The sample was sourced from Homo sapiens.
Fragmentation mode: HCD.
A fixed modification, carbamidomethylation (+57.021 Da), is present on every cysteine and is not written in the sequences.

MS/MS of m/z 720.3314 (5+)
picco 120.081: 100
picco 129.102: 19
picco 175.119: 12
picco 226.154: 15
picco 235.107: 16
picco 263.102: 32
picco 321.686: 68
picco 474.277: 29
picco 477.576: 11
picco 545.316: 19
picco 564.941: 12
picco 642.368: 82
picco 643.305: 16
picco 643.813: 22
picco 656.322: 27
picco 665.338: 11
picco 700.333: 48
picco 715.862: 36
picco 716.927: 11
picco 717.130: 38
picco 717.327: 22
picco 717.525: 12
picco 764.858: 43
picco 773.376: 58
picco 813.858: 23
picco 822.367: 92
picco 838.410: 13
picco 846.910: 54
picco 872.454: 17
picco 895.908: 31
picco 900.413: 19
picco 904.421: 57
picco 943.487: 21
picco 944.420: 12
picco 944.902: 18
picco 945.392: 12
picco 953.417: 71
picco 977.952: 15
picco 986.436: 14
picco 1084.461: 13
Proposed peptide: KPSIDDSRPMSANEDFDFDTEEKATEPANGKR
Confidence: high, 99%
Could also be: none in contention
Modified residues: none | Elemental formula: C150H233N43O58S | Share of listed intensity explained: 92% | Protein: Putative ankyrin repeat domain-containing protein 26-like protein (ANKRD26P1, Q6NSI1) | Species: Homo sapiens
Fragment ions: {"120.081": "imm(F)", "175.119": "y_1", "226.154": "b_2", "235.107": "internal-DF-CO", "263.102": "internal-DF", "321.686": "y_6++", "474.277": "y_4", "477.576": "y_13+++", "545.316": "y_5", "564.941": "y_15+++", "642.368": "y_6", "643.305": "b_12++", "656.322": "b_6", "665.338": "y_12++", "700.333": "b_13++", "715.862": "y_13++", "716.927": "precursor-NH3^5", "717.130": "precursor-NH3^5 M+1", "717.327": "precursor-NH3^5 M+2", "717.525": "precursor-NH3^5 M+3", "764.858": "b_14++", "773.376": "y_14++", "813.858": "b_15-NH3++", "822.367": "b_15++", "846.910": "y_15++", "872.454": "y_8", "895.908": "b_16++", "904.421": "y_16++", "943.487": "y_9", "944.420": "b_17-H2O++", "944.902": "b_17-NH3++", "953.417": "b_17++", "977.952": "y_17++", "1084.461": "b_19++"}